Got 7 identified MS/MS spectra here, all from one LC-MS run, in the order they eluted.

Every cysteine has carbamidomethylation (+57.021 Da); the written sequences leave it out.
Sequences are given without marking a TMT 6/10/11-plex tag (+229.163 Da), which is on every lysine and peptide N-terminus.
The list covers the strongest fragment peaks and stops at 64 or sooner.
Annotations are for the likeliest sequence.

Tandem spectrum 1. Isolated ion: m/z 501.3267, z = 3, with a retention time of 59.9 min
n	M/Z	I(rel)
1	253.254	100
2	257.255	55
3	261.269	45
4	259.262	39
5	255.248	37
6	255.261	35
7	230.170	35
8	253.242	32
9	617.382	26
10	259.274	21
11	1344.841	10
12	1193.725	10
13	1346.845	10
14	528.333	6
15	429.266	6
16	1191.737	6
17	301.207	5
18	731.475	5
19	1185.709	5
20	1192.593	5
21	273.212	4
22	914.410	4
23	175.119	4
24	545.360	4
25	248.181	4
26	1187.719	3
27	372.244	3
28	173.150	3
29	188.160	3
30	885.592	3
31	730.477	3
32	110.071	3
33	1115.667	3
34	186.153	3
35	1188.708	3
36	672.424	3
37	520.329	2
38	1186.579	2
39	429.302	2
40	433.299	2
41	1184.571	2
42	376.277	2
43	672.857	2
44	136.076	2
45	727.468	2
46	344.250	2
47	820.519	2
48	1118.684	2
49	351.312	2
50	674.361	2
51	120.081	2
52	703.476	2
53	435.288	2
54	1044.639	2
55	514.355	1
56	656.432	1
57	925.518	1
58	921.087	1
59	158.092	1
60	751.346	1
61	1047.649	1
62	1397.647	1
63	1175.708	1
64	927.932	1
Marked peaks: 376.277 y1 | 433.299 y2 | 520.329 y3 | 617.382 y4 | 301.207 b1 | 372.244 b2 | 429.266 b3 | 528.333 b4 | 885.592 b5 | 273.212 a1 | 344.250 a2 | 230.170 tag ion
Top candidate: AAGVKPSGK
How sure: good

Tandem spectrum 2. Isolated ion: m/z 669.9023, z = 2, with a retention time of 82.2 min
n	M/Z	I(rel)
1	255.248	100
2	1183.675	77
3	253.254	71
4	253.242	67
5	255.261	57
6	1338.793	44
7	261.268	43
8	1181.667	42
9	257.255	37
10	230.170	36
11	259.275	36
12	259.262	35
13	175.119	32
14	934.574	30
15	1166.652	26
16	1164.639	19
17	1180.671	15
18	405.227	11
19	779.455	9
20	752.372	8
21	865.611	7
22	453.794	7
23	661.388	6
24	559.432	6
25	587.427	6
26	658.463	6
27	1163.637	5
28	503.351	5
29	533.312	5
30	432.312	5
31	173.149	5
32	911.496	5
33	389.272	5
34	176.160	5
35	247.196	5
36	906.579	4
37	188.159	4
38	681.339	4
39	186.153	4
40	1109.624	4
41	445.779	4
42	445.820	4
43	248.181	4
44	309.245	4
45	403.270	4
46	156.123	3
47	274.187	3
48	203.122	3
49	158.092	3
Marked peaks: 175.119 y1 | 274.187 y2 | 405.227 y3 | 681.339 y5 | 752.372 y6 | 587.427 b1 | 658.463 b2 | 934.574 b4 | 533.312 b5++ | 158.092 y1-NH3 | 559.432 a1 | 906.579 a4 | 661.388 prec-NH3++ | 1338.793 prec | 230.170 tag ion
Top candidate: KAFEMVR
How sure: good

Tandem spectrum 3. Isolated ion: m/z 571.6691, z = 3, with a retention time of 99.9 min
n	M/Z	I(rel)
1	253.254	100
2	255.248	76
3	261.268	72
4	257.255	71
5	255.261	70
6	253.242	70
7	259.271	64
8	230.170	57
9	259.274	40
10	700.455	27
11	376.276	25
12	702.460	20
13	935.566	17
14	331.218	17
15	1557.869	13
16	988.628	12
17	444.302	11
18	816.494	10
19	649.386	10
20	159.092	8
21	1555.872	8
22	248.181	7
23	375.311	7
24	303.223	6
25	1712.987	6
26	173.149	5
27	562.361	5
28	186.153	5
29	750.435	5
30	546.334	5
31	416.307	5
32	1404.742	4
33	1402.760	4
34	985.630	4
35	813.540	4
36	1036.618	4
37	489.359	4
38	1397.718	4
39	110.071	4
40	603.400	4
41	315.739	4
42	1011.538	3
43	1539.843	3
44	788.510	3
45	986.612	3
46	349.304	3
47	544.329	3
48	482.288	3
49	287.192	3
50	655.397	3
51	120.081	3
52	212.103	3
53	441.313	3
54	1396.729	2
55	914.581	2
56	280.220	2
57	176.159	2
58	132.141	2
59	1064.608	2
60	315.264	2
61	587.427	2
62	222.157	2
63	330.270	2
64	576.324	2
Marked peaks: 376.276 y1 | 562.361 y2 | 649.386 y3 | 750.435 y4 | 1011.538 y6 | 587.427 b1 | 702.460 b2 | 816.494 b3 | 482.288 b4++ | 1064.608 b5 | 576.324 b6++ | 788.510 a3 | 1036.618 a5 | 1712.987 prec | 120.081 imm(F) | 159.092 imm(W) | 230.170 tag ion
Top candidate: KDNFTSWK
How sure: good

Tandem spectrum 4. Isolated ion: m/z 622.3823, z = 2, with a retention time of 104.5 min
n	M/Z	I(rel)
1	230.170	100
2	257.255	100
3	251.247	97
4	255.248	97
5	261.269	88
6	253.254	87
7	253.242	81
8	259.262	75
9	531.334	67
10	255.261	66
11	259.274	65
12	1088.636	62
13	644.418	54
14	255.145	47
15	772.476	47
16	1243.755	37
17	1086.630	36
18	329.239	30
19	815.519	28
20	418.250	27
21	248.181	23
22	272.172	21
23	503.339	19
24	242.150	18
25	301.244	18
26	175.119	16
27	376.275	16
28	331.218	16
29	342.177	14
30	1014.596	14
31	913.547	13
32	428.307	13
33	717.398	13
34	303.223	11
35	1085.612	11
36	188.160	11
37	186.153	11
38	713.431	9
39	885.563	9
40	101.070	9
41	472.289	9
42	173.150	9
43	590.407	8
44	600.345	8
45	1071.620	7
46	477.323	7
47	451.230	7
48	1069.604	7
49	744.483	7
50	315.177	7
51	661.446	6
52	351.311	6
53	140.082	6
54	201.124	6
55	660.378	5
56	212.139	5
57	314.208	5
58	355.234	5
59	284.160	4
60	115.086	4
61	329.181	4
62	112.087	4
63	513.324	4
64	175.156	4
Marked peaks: 175.119 y1 | 272.172 y2 | 472.289 y4 | 600.345 y5 | 713.431 y6 | 913.547 y8 | 331.218 b1 | 418.250 b2 | 531.334 b3 | 644.418 b4 | 772.476 b5 | 885.563 b6 | 255.145 y2-NH3 | 342.177 y3-NH3 | 513.324 b3-H2O | 303.223 a1 | 503.339 a3 | 744.483 a5 | 1243.755 prec | 314.208 int. SII | 329.181 int. QLS | 355.234 int. IIQ | 101.070 imm(Q) | 112.087 imm(R-NH3) | 230.170 tag ion
Top candidate: TSIIQLSPR
How sure: firm

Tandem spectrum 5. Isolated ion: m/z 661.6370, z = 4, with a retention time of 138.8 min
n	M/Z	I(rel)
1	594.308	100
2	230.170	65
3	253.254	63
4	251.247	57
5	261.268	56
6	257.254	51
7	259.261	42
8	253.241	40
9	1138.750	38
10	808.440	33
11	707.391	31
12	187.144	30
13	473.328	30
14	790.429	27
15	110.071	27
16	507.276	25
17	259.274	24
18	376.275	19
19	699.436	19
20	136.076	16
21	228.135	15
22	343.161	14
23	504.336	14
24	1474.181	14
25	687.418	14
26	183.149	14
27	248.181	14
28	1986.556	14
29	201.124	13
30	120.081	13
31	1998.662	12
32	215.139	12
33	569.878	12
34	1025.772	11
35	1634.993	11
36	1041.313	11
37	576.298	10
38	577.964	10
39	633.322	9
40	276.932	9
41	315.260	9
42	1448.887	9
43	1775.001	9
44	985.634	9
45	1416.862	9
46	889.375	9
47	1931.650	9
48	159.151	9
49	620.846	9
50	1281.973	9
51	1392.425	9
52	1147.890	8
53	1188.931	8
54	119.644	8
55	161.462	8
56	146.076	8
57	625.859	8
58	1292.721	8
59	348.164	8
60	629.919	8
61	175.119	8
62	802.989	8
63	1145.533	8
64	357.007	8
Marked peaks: 376.275 y1 | 473.328 y2 | 1138.750 y8 | 569.878 y8++ | 507.276 b2 | 594.308 b3 | 707.391 b4 | 808.440 b5 | 699.436 y4-NH3 | 576.298 b3-H2O | 790.429 b5-H2O | 343.161 int. IND | 136.076 imm(Y) | 230.170 tag ion
Top candidate: NYSITINDLNQPLLVSRPK
How sure: good

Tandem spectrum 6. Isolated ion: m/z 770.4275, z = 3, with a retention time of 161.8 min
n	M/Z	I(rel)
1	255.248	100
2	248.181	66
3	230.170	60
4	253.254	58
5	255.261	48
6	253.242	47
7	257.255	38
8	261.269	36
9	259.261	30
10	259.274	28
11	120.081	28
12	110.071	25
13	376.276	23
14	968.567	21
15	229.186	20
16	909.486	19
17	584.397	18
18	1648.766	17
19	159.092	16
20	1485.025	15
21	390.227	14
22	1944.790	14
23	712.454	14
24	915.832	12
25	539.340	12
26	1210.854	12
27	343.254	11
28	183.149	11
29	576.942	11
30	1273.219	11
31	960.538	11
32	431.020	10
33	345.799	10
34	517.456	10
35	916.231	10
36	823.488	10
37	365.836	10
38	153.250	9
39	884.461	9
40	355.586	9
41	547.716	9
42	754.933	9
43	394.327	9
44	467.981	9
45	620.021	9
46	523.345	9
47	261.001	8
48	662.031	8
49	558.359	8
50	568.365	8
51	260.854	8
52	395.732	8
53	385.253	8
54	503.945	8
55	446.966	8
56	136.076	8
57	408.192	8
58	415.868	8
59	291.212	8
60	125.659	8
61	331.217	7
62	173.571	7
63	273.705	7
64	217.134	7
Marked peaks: 376.276 y1 | 539.340 y2 | 909.486 y6 | 343.254 b1 | 584.397 b3 | 712.454 b4 | 968.567 b7 | 823.488 b6-NH3 | 120.081 imm(F) | 136.076 imm(Y) | 159.092 imm(W) | 230.170 tag ion
Top candidate: ILQQAGQVWFPDSAYK
How sure: good

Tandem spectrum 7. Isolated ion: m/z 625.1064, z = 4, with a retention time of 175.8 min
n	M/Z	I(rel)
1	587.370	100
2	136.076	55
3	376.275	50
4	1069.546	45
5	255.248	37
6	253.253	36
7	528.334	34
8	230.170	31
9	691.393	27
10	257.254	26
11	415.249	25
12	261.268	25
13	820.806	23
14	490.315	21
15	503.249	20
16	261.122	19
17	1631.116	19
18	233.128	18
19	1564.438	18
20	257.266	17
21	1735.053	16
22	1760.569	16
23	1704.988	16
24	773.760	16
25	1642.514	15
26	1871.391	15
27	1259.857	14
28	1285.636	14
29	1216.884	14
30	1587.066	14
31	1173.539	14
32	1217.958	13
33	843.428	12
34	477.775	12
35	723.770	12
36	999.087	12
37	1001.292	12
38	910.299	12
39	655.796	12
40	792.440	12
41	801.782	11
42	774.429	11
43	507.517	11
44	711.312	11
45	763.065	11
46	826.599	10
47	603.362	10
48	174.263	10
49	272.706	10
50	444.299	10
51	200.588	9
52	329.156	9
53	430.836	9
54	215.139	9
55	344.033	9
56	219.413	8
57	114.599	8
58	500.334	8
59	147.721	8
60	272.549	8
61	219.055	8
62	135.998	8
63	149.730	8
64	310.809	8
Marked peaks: 376.275 y1 | 490.315 y2 | 587.370 y3 | 415.249 b2 | 528.334 b3 | 691.393 b4 | 792.440 b5 | 1069.546 b7 | 774.429 b5-H2O | 500.334 a3 | 503.249 int. PYIE | 136.076 imm(Y) | 230.170 tag ion
Top candidate: GQLYTYNPYIEIIIPNK
How sure: firm

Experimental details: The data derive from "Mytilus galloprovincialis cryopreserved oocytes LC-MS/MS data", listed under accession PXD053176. Source species: Mytilus galloprovincialis. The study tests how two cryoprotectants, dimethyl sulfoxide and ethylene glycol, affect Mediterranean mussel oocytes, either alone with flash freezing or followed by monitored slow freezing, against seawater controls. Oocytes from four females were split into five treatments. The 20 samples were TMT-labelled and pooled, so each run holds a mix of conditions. Experimental condition: material: oocytes; multiplexed conditions: seawater control, DMSO 1.5 M, ethylene glycol 1.5 M, each cryoprotectant with flash freezing or monitored slow freezing; fraction: 7. Protease used: trypsin. The mass spectrometer was LTQ Orbitrap Elite.